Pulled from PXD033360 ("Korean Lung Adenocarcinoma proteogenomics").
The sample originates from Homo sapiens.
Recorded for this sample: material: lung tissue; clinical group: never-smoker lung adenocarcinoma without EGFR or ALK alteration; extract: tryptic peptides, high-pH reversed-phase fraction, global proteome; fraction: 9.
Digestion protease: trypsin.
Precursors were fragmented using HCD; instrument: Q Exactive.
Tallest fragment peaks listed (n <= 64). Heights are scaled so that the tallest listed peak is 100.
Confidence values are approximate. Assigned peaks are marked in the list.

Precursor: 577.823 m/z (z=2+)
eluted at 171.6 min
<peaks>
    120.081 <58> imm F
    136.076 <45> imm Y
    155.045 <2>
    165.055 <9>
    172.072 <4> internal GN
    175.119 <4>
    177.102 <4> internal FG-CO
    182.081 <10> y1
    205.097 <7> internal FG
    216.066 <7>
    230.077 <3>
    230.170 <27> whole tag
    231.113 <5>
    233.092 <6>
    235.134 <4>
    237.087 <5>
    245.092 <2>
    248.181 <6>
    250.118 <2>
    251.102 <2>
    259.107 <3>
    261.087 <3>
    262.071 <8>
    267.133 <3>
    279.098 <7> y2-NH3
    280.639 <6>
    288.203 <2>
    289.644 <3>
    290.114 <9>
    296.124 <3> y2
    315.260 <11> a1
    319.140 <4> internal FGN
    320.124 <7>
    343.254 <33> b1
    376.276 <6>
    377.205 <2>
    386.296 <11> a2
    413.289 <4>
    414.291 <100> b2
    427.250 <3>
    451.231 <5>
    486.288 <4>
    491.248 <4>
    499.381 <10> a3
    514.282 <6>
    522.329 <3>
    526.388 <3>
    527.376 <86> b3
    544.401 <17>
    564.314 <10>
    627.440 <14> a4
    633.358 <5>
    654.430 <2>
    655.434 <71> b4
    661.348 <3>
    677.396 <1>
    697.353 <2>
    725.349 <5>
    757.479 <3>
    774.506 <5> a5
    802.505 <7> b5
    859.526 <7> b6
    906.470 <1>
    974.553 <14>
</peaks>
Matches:
1. [TMT6plex]-LAIQFGNY 99%
Modified residues: a TMT 6/10/11-plex tag on the N-terminus; Explained intensity: 72%; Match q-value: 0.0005; From protein: Biglycan (BGN, P21810); Residues: 359-366; Taxon: Homo sapiens; Neutral mass: 1153.631 Da